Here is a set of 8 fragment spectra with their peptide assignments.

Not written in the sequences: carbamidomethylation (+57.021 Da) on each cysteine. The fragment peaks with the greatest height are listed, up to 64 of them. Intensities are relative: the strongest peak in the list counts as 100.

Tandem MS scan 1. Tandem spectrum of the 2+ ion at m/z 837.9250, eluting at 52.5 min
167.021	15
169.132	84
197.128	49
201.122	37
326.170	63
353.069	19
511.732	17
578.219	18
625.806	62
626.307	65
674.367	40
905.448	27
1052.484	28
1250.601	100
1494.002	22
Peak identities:
| m/z | ion |
|---|---|
| 674.37 | y6 |
| 905.45 | y8 +AC |
| 1250.60 | y11 +PTF |
| 625.81 | y11²⁺ |
| 326.17 | b3 +DIP |
| 201.12 | a2 |
| 169.13 | internal-PV-CO |
| 197.13 | internal-PV |
| 626.31 | y11²⁺ iso1 |
Assignment: DIPVPTFACPDLTTK
Posterior probability: 0.90

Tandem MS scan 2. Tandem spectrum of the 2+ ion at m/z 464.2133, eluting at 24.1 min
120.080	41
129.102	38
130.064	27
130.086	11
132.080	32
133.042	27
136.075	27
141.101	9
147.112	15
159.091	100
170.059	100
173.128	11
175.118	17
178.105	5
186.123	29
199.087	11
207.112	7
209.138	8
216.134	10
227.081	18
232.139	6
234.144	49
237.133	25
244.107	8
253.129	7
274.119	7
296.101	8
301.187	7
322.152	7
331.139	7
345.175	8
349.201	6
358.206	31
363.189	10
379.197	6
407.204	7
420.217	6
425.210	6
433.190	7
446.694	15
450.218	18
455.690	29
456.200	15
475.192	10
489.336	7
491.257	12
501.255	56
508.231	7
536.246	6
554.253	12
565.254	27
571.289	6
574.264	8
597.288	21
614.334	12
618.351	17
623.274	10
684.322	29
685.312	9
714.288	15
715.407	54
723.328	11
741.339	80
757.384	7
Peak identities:
| m/z | ion |
|---|---|
| 147.11 | y1 +K |
| 234.14 | y2 +S |
| 363.19 | y3 +E |
| 450.22 | y4 +S |
| 597.29 | y5 +F |
| 684.32 | y6 +S |
| 741.34 | y7 +G |
| 244.11 | b2 +WG |
| 331.14 | b3 +S |
| 129.10 | y1-H2O |
| 130.09 | y1-NH3 |
| 216.13 | y2-H2O |
| 345.18 | y3-H2O |
| 433.19 | y4-NH3 |
| 723.33 | y7-H2O |
| 120.08 | immonium F |
| 159.09 | immonium W |
Assignment: WGSFSESK
Posterior probability: 0.99

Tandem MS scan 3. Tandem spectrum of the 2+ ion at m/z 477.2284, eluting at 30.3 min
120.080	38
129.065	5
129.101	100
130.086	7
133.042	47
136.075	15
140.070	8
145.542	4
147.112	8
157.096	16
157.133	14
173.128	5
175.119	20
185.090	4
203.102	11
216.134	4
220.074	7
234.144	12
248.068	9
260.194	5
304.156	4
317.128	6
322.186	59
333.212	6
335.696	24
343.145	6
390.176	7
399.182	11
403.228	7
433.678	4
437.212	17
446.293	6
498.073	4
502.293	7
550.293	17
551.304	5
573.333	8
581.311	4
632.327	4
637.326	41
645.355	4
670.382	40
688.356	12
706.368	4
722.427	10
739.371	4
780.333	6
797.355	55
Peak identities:
| m/z | ion |
|---|---|
| 175.12 | y1 +R |
| 322.19 | y2 +F |
| 437.21 | y3 +D |
| 550.29 | y4 +I |
| 637.33 | y5 +S |
| 797.36 | y6 +C |
| 399.18 | y6²⁺ |
| 157.10 | b2 +GV |
| 317.13 | b3 +C |
| 780.33 | y6-NH3 |
| 390.18 | y6-H2O²⁺ |
| 129.10 | a2 |
| 220.07 | internal-CS-CO |
| 248.07 | internal-CS |
| 120.08 | immonium F |
| 133.04 | immonium C(cam) |
Assignment: GVCSIDFR
Posterior probability: 0.99

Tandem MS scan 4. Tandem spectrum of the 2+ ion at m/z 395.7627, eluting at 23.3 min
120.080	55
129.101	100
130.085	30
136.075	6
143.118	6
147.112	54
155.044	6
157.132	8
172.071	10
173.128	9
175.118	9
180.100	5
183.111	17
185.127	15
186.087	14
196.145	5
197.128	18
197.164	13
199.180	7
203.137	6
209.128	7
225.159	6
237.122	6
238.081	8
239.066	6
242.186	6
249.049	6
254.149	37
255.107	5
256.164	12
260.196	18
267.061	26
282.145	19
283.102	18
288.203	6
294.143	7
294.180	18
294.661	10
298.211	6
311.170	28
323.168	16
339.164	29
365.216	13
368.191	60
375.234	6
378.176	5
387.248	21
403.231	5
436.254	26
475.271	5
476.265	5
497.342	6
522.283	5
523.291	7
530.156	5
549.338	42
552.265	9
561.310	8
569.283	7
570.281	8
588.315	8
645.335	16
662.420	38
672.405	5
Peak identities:
| m/z | ion |
|---|---|
| 147.11 | y1 +K |
| 294.18 | y2 +F |
| 365.22 | y3 +A |
| 436.25 | y4 +A |
| 549.34 | y5 +I |
| 662.42 | y6 +L |
| 242.19 | b2 +KL |
| 497.34 | b5 +IAA |
| 129.10 | y1-H2O |
| 130.09 | y1-NH3 |
| 225.16 | b2-NH3 |
| 387.25 | parent-NH3²⁺ |
| 256.16 | internal-IAA |
| 298.21 | internal-LIA |
| 403.23 | internal-IAAF |
| 120.08 | immonium F |
Assignment: KLIAAFK
Posterior probability: 0.99

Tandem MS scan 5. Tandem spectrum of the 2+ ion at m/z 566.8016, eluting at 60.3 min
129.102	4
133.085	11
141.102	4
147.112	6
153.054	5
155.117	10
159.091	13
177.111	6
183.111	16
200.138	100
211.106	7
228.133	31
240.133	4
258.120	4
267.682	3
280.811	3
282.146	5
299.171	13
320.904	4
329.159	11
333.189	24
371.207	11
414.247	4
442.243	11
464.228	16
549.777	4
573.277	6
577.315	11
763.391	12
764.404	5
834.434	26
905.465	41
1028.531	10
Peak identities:
| m/z | ion |
|---|---|
| 147.11 | y1 +K |
| 333.19 | y2 +W |
| 464.23 | y3 +M |
| 577.32 | y4 +L |
| 763.39 | y5 +W |
| 834.43 | y6 +A |
| 905.47 | y7 +A |
| 228.13 | b2 +NL |
| 299.17 | b3 +A |
| 129.10 | y1-H2O |
| 211.11 | b2-NH3 |
| 282.15 | b3-NH3 |
| 200.14 | a2 |
| 258.12 | internal-AW |
| 329.16 | internal-AAW |
| 371.21 | internal-AWL |
| 442.24 | internal-LAAW |
| 159.09 | immonium W |
Assignment: NLAAWLMWK
Posterior probability: 0.99

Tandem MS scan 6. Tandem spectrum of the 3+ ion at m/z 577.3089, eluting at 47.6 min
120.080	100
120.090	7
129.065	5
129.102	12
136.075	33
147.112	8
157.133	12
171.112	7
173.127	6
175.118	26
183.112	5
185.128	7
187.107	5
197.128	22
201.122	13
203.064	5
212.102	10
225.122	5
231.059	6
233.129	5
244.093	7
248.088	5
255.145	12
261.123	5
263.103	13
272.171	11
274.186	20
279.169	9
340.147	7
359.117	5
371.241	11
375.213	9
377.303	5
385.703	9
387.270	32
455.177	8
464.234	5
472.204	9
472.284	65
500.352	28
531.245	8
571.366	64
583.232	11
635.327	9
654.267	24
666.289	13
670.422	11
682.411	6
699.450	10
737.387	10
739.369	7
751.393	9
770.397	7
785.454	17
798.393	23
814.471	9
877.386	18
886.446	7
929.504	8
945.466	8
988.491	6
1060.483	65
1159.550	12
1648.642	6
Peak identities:
| m/z | ion |
|---|---|
| 175.12 | y1 +R |
| 272.17 | y2 +P |
| 371.24 | y3 +V |
| 472.28 | y4 +T |
| 670.42 | y6 +VV |
| 785.45 | y7 +D |
| 375.21 | b3 +FAR |
| 635.33 | b5 +PY |
| 798.39 | b6 +Y |
| 945.47 | b7 +F |
| 1060.48 | b8 +D |
| 1159.55 | b9 +V |
| 255.15 | y2-NH3 |
| 464.23 | b7-H2O²⁺ |
| 770.40 | a6 |
| 173.13 | internal-VT-CO |
| 183.11 | internal-VT-H2O |
| 197.13 | internal-VP |
| 201.12 | internal-VT |
| 233.13 | internal-PY-CO |
| 261.12 | internal-PY |
| 263.10 | internal-FD |
| 120.08 | immonium F |
| 136.08 | immonium Y |
Assignment: FARPYYFDVVTVPR
Posterior probability: 0.99

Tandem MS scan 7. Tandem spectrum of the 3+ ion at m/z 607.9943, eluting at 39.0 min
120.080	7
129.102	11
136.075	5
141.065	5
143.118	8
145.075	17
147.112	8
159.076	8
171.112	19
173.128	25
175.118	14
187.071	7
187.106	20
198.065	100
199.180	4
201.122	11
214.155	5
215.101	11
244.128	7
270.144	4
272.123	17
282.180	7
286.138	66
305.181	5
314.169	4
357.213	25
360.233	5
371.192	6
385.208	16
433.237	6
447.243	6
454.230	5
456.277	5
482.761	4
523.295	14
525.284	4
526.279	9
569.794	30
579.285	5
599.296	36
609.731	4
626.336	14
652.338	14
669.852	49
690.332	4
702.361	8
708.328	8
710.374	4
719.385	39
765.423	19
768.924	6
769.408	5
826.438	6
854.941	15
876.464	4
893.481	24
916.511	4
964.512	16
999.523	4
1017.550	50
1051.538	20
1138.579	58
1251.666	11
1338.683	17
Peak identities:
| m/z | ion |
|---|---|
| 175.12 | y1 +R |
| 360.23 | y3 +GK |
| 523.30 | y4 +Y |
| 652.34 | y5 +E |
| 765.42 | y6 +L |
| 893.48 | y7 +Q |
| 447.24 | y7²⁺ |
| 964.51 | y8 +A |
| 482.76 | y8²⁺ |
| 1051.54 | y9 +S |
| 526.28 | y9²⁺ |
| 1138.58 | y10 +S |
| 569.79 | y10²⁺ |
| 1251.67 | y11 +I |
| 626.34 | y11²⁺ |
| 1338.68 | y12 +S |
| 669.85 | y12²⁺ |
| 719.39 | y13²⁺ +V |
| 768.92 | y14²⁺ +V |
| 826.44 | y15²⁺ +D |
| 854.94 | y16²⁺ +G |
| 171.11 | b2 +LG |
| 286.14 | b3 +D |
| 385.21 | b4 +V |
| 876.46 | y7-NH3 |
| 710.37 | y13-H2O²⁺ |
| 143.12 | a2 |
| 357.21 | a4 |
| 141.07 | internal-SA-H2O |
| 159.08 | internal-SA |
| 173.13 | internal-SI-CO |
| 187.11 | internal-VS |
| 201.12 | internal-SI |
| 215.10 | internal-DV |
| 272.12 | internal-GDV |
| 314.17 | internal-DVV |
| 371.19 | internal-QLE |
| 136.08 | immonium Y |
Assignment: LGDVVSISSAQLEYGKR
Posterior probability: 0.99

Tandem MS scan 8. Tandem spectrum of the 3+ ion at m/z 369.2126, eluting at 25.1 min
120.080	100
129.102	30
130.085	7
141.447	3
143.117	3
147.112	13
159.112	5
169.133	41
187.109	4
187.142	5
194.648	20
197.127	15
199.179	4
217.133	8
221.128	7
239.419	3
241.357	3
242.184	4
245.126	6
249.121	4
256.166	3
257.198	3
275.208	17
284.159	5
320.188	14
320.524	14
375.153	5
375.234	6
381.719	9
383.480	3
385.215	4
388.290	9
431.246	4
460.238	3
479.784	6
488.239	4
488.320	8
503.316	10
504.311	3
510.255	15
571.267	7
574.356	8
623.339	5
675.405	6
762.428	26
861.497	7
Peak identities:
| m/z | ion |
|---|---|
| 147.11 | y1 +K |
| 275.21 | y2 +K |
| 388.29 | y3 +I |
| 194.65 | y3²⁺ |
| 503.32 | y4 +D |
| 574.36 | y5 +A |
| 675.41 | y6 +T |
| 762.43 | y7 +S |
| 381.72 | y7²⁺ |
| 861.50 | y8 +V |
| 431.25 | y8²⁺ |
| 479.78 | y9²⁺ +P |
| 320.19 | y9³⁺ |
| 245.13 | b2 +FP |
| 129.10 | y1-H2O |
| 130.09 | y1-NH3 |
| 257.20 | y2-H2O |
| 217.13 | a2 |
| 159.11 | internal-VS-CO |
| 169.13 | internal-PV-CO |
| 187.11 | internal-VS |
| 197.13 | internal-PV |
| 242.18 | internal-IK |
| 284.16 | internal-PVS |
| 571.27 | internal-PVSTAD |
| 120.08 | immonium F |
| 320.52 | y9³⁺ iso1 |
Assignment: FPVSTADIKK
Posterior probability: 0.99

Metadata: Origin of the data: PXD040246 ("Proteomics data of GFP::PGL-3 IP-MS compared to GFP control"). In terms of species, the sample is from Caenorhabditis elegans. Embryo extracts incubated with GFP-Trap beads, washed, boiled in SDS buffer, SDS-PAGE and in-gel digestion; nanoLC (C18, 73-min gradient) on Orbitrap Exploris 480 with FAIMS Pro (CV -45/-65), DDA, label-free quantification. The proteins were cleaved with trypsin. Setup: Orbitrap Exploris 480, HCD.